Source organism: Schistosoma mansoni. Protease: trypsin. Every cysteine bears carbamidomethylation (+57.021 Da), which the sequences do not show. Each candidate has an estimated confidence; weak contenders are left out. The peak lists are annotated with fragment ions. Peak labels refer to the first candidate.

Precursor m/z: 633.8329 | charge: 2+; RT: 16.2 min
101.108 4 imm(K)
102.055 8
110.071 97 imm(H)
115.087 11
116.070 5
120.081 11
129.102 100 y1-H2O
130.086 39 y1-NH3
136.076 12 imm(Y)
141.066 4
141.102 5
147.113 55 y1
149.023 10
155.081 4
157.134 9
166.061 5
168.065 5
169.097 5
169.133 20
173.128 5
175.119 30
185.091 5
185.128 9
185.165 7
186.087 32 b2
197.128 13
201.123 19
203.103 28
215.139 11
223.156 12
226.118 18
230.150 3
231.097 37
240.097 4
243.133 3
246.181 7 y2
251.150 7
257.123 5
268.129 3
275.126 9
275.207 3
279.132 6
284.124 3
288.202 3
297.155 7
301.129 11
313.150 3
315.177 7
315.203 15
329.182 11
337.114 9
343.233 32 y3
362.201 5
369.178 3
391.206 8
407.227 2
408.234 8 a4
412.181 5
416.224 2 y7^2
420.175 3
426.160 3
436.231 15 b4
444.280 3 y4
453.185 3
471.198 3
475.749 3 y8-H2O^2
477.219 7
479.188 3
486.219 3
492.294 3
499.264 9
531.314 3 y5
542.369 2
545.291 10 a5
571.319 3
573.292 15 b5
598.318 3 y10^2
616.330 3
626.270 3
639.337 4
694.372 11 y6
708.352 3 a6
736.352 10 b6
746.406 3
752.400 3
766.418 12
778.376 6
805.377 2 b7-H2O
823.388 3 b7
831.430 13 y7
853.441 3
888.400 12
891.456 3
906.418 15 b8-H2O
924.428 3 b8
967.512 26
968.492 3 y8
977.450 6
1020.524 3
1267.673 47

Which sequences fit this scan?
ANIHHYSTPVK
Assignment confidence: secure
Other candidates: none

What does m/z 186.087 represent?
At m/z 186.087: b2, corresponding to the first 2 residues (AN), charge 1+.